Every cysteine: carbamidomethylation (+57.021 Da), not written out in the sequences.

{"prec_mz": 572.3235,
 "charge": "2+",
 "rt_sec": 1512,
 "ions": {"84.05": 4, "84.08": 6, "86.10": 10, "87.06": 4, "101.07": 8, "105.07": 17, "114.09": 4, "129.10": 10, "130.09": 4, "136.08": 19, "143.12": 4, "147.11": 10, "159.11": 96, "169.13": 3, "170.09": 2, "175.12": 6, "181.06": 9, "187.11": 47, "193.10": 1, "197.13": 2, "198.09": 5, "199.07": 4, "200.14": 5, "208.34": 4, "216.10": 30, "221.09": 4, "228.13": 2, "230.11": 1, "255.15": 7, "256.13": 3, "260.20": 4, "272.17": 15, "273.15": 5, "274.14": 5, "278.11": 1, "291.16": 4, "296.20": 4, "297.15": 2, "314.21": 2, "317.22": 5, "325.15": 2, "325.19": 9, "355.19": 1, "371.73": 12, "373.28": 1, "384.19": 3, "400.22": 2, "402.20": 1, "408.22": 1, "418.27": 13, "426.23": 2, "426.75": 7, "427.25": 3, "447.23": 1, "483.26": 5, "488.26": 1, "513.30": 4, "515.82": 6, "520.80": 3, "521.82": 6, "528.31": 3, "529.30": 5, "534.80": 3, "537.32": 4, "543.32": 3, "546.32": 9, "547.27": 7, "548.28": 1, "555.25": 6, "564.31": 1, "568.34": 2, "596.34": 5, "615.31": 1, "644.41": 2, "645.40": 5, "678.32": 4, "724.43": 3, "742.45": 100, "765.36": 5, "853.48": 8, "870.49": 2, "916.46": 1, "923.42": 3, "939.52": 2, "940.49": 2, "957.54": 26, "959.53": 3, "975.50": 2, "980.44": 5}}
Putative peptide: SVSQPVQTGIK
Reliability: possible, 50%
Runners-up: SVSQPVQTGLK, possible, 50%
Mass alone cannot separate the I and L versions.
Annotated peaks (top candidate): 147.11 y1+ | 260.20 y2+ | 317.22 y3+ | 418.27 y4+ | 546.32 y5+ | 645.40 y6+ | 742.45 y7+ | 371.73 y7++ | 957.54 y9+ | 187.11 b2+ | 274.14 b3+ | 402.20 b4+ | 129.10 y1-H2O+ | 130.09 y1-NH3+ | 528.31 y5-H2O+ | 529.30 y5-NH3+ | 724.43 y7-H2O+ | 853.48 y8-NH3+ | 426.75 y8-H2O++ | 939.52 y9-H2O+ | 256.13 b3-H2O+ | 384.19 b4-H2O+ | 159.11 a2+ | 169.13 PV-CO internal | 197.13 PV internal | 198.09 SQ-H2O internal | 200.14 VQ-CO internal | 216.10 SQ internal | 228.13 VQ internal | 230.11 QT internal | 325.19 QPV internal | 400.22 QTGI internal | 426.23 PVQT internal | 483.26 PVQTG internal | 596.34 PVQTGI internal | 84.05 Imm-Q-NH3 | 84.08 Imm-K-NH3 | 86.10 Imm-L/I | 101.07 Imm-Q
Another precursor seems to contribute: YGGTSMGSVER (2+, m/z 572.26): 175.12 y1+ | 221.09 b2+ | 278.11 b3+ | 678.32 y6+ | 765.36 y7+ | 923.42 y9+ | 980.44 y10+

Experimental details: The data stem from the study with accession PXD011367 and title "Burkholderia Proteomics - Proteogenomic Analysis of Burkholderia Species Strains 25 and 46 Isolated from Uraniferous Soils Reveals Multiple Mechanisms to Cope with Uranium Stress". organism=Burkholderia sp. H5.7(2011). The sample: strain: SRS-46; genome: SAMN08567954; material: cells; treatment: uranyl nitrate; dose: 1000 µM uranium; time: 1 day; medium: 4 M medium with 0.04% yeast extract. Protease used: trypsin. The mass spectrometer was Q Exactive.